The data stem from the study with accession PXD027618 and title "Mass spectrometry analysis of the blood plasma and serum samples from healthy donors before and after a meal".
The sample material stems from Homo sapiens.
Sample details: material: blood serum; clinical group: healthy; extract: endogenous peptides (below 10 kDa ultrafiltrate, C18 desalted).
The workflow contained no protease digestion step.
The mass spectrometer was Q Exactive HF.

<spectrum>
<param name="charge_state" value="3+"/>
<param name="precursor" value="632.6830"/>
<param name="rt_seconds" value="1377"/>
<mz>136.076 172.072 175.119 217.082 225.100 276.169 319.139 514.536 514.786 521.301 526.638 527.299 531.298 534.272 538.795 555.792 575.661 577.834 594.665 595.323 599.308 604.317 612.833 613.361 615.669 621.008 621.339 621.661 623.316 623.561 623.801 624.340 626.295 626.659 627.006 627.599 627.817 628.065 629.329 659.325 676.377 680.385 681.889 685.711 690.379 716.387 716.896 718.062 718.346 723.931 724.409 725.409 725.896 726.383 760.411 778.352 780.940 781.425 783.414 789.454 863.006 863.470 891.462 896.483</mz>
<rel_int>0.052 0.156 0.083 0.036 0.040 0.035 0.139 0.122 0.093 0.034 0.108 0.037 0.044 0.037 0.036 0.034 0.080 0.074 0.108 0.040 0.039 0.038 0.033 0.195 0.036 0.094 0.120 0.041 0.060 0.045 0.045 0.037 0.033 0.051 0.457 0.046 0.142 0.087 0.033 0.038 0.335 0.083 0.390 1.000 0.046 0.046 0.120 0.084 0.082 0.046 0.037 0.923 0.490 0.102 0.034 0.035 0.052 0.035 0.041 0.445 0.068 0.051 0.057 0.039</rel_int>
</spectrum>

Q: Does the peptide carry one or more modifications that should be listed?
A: Negative.

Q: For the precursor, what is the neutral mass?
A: 1895.027 Da. Working: subtract the proton mass 1.00728 from the m/z, then multiply by 3.

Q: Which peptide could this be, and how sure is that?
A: NGFKSHALQLNNRQIR (99%)

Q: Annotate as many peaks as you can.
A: 172.072 [b2+], 175.119 [y1+], 225.100 [int(SH)], 276.169 [int(FK)], 319.139 [b3+], 521.301 [y8++], 526.638 [y13+++], 534.272 [b5+], 575.661 [y14+++], 577.834 [y9++], 594.665 [y15+++], 613.361 [y10++], 627.006 [precursor-NH3+++], 681.889 [y11++], 716.896 [y12-NH3++], 725.409 [y12++], 780.940 [y13-NH3++], 783.414 [y6-NH3+], 789.454 [y13++]